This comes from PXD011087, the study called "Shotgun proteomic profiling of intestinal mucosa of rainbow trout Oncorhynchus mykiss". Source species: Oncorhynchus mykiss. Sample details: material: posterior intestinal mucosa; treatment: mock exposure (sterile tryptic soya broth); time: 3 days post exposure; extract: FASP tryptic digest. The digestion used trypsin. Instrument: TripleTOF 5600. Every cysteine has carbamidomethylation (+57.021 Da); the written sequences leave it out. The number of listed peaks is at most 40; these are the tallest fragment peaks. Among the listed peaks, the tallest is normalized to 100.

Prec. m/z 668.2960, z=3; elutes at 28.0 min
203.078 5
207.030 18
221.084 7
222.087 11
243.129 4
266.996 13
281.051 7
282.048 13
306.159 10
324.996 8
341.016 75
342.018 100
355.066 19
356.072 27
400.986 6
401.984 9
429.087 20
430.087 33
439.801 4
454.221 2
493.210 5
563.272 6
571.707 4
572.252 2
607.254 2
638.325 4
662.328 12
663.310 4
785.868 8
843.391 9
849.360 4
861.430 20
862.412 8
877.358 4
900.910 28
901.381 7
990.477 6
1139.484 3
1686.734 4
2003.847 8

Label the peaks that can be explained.
y2 at 306.159 | y4 at 563.272 | b11++ at 607.254 | y5 at 662.328 | y13++ at 785.868 | y14++ at 843.391 | b15++ at 849.360 | y7 at 861.430 | y15++ at 900.910 | y8 at 990.477

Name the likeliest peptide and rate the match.
AMDDEGRTHEAQVQEMR (99%)

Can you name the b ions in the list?
b11 and b15.